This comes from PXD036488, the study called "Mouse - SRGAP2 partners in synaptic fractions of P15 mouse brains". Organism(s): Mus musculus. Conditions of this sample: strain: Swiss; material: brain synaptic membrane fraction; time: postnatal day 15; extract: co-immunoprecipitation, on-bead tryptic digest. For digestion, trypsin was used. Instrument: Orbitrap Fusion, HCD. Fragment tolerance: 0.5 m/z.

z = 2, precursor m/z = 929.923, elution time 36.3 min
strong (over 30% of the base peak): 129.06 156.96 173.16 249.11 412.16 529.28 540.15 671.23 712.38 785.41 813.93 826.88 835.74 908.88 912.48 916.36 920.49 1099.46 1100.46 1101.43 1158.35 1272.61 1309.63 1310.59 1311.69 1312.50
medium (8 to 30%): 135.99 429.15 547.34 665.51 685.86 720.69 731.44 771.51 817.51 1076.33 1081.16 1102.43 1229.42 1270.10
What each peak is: 547.34 is y5+; 249.11 is b2+ +[-17.0265]-QH; 412.16 is b3+ +Y; 540.15 is b4+ +Q; 671.23 is b5+ +M; 912.48 is b7+ +IQ; 1312.50 is b10+ +RED; 720.69 is b11++ +Q; 785.41 is b12++ +E; 529.28 is y5-H2O+ or y9-H2O++; 135.99 is immonium Y
Candidate: [-17.0265]-QHYQMIQREDQETAV - very strong
Elemental formula: C78H119N23O28S
Matched intensity: 31%
Bonds covered: 8 of 14
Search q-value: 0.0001
Protein's organism: Mus musculus
Neutral mass: 1857.831 Da
Stretches of unproven order: Q1-H2, I6-Q7, R8-D10, T13-V15